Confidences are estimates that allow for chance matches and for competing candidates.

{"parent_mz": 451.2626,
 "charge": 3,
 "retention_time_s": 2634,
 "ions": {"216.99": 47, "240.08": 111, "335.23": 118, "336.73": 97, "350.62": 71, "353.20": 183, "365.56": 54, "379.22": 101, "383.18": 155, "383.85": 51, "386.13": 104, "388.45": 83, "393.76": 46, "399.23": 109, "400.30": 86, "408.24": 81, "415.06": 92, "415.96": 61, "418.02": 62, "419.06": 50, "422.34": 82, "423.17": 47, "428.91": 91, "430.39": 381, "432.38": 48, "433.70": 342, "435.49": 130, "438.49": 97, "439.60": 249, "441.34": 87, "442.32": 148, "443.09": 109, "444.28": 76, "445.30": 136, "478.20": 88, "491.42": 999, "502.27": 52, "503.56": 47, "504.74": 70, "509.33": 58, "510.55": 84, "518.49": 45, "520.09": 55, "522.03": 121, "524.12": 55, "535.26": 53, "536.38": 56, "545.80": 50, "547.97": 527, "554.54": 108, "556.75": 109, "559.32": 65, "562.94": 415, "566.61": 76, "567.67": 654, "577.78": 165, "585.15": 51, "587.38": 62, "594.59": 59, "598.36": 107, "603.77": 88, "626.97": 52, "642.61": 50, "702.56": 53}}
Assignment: EKIPLH(cam)VFSPK
Match probability: 0.80
Also possible: none
Ion assignments:
240.08 → b2-H2O or y4 2+
353.20 → b3-H2O
386.13 → y6 2+
388.45 → b6 2+
428.91 → b7-H2O 2+
478.20 → y4
491.42 → y8 2+
547.97 → y9 2+

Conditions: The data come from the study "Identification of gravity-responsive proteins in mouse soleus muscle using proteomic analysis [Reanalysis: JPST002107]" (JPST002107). Organism(s): Mus musculus. The sample: strain: C57BL/6J; material: soleus muscle; treatment: hypergravity. Enzyme: trypsin. The instrument was LTQ Orbitrap Elite. Fragment tolerance: 0.5 m/z.